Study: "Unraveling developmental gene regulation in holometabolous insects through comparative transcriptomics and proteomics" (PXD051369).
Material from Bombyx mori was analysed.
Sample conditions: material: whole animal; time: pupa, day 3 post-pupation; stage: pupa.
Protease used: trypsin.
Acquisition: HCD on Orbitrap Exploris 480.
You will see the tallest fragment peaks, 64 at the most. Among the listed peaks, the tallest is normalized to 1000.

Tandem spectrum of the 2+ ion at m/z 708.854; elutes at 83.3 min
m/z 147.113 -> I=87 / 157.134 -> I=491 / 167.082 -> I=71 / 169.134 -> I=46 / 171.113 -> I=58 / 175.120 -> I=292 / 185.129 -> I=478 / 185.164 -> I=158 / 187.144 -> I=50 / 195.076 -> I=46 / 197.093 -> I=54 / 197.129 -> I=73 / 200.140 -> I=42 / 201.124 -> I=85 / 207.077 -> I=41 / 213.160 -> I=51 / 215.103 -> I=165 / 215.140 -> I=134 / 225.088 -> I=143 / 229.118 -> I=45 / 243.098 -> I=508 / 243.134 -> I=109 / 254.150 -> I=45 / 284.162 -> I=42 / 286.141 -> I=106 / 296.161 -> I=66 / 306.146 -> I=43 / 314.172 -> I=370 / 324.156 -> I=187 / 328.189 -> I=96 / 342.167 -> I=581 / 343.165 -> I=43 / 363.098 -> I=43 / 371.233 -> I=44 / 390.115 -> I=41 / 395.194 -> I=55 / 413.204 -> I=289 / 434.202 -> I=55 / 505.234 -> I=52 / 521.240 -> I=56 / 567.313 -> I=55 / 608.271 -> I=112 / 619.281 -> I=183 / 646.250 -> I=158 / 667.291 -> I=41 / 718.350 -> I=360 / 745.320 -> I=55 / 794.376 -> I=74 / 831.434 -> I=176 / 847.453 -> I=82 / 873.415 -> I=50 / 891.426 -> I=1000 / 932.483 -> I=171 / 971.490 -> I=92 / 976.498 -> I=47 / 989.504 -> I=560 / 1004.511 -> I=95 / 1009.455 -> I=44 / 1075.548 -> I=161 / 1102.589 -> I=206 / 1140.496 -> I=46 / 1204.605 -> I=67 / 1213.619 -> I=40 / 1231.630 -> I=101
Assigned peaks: [(147.11, "y1"), (157.13, "AI-CO internal"), (171.11, "AV internal"), (185.13, "AI internal"), (215.10, "a2"), (225.09, "b2-H2O"), (243.10, "b2"), (284.16, "PSV internal"), (314.17, "a3"), (324.16, "b3-H2O"), (342.17, "b3"), (363.10, "SC(cam)D internal"), (395.19, "b4-H2O"), (413.20, "b4"), (521.24, "y4"), (608.27, "y5"), (646.25, "PSVSC(cam)D internal"), (794.38, "y7"), (873.42, "y8-H2O"), (891.43, "y8"), (1004.51, "y9"), (1075.55, "y10")]
ID: (ac)-EAVAIPSVSC(cam)DVK
Match confidence: moderate, 80%
Runners-up: none of these (very low, 20%)